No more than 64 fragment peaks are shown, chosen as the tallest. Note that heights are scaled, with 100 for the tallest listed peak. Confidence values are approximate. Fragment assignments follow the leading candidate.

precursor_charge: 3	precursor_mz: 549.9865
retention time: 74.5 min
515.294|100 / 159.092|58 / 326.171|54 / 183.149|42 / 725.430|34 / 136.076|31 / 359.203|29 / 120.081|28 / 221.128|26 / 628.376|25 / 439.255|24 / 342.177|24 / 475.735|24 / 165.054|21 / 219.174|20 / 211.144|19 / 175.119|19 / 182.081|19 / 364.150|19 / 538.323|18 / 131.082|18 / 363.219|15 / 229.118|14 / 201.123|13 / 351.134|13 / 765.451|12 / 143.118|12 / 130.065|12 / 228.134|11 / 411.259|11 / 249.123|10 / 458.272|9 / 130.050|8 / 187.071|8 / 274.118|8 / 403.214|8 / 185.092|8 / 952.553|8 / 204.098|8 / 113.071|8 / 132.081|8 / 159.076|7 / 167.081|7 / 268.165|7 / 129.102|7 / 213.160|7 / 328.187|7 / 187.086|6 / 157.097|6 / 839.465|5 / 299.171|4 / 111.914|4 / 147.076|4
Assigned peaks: y1 +R = 175.119, y3 +PS = 359.203, y4 +V = 458.272, y5 +G = 515.294, y6 +L = 628.376, y7 +P = 725.430, y7++ = 363.219, y8 +N = 839.465, y9 +L = 952.553, b2 +GT = 159.076, y3-NH3 = 342.177, y4-NH3++ = 221.128, a2 = 131.082, a3 = 228.134, PLG internal = 268.165, PLD internal = 326.171, DIV internal = 328.187, PLDI internal = 439.255, PLDIV internal = 538.323
Sequence: GTPLDIVLNPLGVPSR
Confidence: 0.99
Alternatives: -
Modified residues: none
Molecular formula: C74H126N20O22
Theoretical neutral mass: 1646.9356 Da
Error: +1.3 ppm
Explained intensity: 47%
Cleavages seen: 9 of 15
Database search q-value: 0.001

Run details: Taxon: Synechococcus elongatus PCC 7942 = FACHB-805. Experimental condition: strain: PCC 7942; material: isolated thylakoid membranes; genotype: wild type; medium: BG11; treatment: growth light (40 µmol photons m-2 s-1); time: 14 days. Protease for the digest: trypsin. Recorded on Q Exactive.